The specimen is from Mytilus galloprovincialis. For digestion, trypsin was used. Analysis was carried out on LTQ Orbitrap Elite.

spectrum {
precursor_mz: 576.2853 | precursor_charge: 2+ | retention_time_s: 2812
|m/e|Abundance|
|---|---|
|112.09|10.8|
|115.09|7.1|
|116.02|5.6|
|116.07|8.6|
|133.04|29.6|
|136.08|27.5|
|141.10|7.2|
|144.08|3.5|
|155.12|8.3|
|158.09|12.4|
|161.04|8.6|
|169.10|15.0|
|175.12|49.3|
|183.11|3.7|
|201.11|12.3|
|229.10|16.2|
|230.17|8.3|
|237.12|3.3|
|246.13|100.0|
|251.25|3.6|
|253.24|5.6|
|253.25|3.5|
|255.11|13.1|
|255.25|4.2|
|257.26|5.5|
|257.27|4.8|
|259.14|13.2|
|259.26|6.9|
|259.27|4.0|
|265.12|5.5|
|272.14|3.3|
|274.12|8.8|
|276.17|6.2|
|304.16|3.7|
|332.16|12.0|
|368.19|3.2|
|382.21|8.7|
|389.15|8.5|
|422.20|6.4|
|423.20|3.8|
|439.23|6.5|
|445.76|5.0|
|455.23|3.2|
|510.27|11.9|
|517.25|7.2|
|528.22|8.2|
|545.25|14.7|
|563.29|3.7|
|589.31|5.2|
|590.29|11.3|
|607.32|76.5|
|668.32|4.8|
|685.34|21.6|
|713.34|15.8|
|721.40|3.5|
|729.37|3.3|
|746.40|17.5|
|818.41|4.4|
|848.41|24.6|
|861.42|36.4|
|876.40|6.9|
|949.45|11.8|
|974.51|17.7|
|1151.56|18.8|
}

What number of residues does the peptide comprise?
Residues: 9.

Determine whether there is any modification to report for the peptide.
Yes, this peptide has carbamidomethylation on C1.

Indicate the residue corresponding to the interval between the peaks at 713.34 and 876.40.
The peaks are 163.06 apart, matching tyrosine (Y) with residue mass 163.06.

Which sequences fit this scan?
{"C[Carbamidomethyl]LDRPAYTR": "confident, 99%"}

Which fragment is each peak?
112.09  imm(R-NH3)
133.04  a1
136.08  imm(Y)
141.10  PA-CO internal
158.09  y1-NH3
169.10  PA internal
175.12  y1
237.12  YT-CO internal
246.13  a2
259.14  y2-NH3
265.12  YT internal
272.14  DR internal
274.12  b2
276.17  y2
304.16  y5^2+
332.16  PAY internal
382.21  y6^2+
389.15  b3
422.20  y3-NH3
439.23  y3
510.27  y4
517.25  a4
528.22  b4-NH3
545.25  b4
589.31  y5-H2O
590.29  y5-NH3
607.32  y5
685.34  a6
713.34  b6
746.40  y6-NH3
848.41  a7
861.42  y7-NH3
876.40  b7
974.51  y8-NH3
1151.56  prec